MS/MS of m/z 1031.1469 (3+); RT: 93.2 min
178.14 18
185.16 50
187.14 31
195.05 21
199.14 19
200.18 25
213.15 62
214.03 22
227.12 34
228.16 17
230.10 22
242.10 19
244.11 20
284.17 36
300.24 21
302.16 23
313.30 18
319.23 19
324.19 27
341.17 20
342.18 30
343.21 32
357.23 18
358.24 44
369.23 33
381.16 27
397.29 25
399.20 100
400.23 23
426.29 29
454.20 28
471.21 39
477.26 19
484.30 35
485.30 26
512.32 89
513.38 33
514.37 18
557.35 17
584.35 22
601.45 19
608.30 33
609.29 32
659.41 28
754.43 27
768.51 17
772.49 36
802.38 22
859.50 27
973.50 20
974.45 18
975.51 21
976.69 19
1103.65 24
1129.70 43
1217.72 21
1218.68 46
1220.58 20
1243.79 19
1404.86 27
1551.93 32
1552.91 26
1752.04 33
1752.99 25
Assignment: DPEGLFLQDNIVAEFSVDENGH[+57.0215]MSATAK, good, 85% / something unlisted, speculative, 15%
Modified residues: carbamidomethylation on H22
Precursor mass error: -1.7 ppm
Bonds covered: 14 of 27
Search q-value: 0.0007
Neutral mass: 3090.419 Da
Order not shown by the fragments: D1-P2, Q8-N10, I11-V12, A13-E19, S24-A25, T26-K28
Peaks accounted for: 399.20 b4, 512.32 b5, 213.15 b2, 185.16 a2, 1129.70 b10, 772.49 b7, 484.30 a5, 513.38 b5 iso1, 608.30 y6, 342.18 b3, 659.41 b6, 381.16 b4-18, 754.43 b7-18, 859.50 y8, 324.19 b3-18, 200.18 y2-18 or b4^2, 302.16 y3-17, 400.23 b4 iso1, 584.35 y16^3, 802.38 y7, 195.05 b2-18, 973.50 y9, 319.23 y3, 477.26 y5

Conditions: Digestion: trypsin. Fragmentation technique: HCD. Fragment m/z values are accurate only to about 0.5.